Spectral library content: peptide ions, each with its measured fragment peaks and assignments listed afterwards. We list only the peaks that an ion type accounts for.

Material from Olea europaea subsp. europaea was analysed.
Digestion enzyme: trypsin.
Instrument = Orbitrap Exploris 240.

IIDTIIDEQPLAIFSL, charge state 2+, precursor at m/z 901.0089
> 120.08  999 (immonium F)
> 132.10  170 (y1)
> 183.15  292 (PL-CO internal)
> 185.13  109 (LA internal)
> 187.15  88 (TI-CO internal)
> 199.18  525 (a2)
> 201.12  186 (y2-H2O)
> 207.11  355 (FS-CO internal)
> 211.14  170 (PL internal)
> 215.14  149 (TI internal)
> 217.08  165 (DT internal)
> 219.13  778 (y2)
> 227.17  402 (b2)
> 233.16  223 (IF-CO internal)
> 235.11  641 (FS internal)
> 261.16  231 (IF internal)
> 282.18  610 (PLA internal)
> 312.16  367 (IDT-H2O internal)
> 330.17  240 (IDT internal)
> 342.20  265 (b3)
> 348.19  245 (y3-H2O)
> 355.13  78 (DEQ-H2O internal)
> 366.20  155 (y3)
> 373.14  180 (DEQ internal)
> 395.26  355 (PLAI internal)
> 415.25  91 (a4)
> 425.24  547 (b4-H2O)
> 443.25  767 (b4)
> 486.22  145 (IDEQ internal)
> 528.34  169 (a5)
> 538.32  314 (b5-H2O)
> 556.33  461 (b5)
> 669.42  166 (b6)
> 760.46  197 (y7)
> 913.50  170 (b8)
> 1023.53  136 (b9-H2O)
> 1041.55  632 (b9)
Confidence in the match: almost certain